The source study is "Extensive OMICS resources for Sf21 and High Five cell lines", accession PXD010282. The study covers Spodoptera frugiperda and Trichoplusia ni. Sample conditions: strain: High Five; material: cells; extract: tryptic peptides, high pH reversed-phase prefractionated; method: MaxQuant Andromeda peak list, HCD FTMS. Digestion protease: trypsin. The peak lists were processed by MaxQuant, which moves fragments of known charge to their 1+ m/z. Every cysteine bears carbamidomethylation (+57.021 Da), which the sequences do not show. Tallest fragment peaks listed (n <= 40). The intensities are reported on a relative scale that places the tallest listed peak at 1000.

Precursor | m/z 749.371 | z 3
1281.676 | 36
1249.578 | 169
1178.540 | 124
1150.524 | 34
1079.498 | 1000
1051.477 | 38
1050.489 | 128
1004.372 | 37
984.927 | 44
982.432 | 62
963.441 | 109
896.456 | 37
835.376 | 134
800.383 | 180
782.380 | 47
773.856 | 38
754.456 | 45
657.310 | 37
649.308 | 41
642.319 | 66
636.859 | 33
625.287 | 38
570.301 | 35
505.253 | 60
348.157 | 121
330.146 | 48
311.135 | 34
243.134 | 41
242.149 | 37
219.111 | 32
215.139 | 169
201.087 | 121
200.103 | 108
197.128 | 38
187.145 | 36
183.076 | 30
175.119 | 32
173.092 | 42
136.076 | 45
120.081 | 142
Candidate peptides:
1) ELAQQIQSVAQSYSAHGCIR (99%)
Explained intensity: 34% | Bond coverage: 10 of 19 | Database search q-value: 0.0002 | Protein: RNA helicase (LOC113496527, A0A7E5VTW0) | Location: 323-342 | Taxon: Trichoplusia ni | Order not shown by the fragments: E1-L2, A3-I6, Q7-V9, S14-A15, G17-I19
Identified fragments: 800.383 y7, 215.139 a2, 1249.578 y11, 1050.489 y9, 1178.540 y10, 963.441 y8, 642.319 y5, 505.253 y4, 782.380 y14^2, 136.076 Y immonium, 243.134 b2, 625.287 y11^2, 773.856 y14-NH3^2, 175.119 y1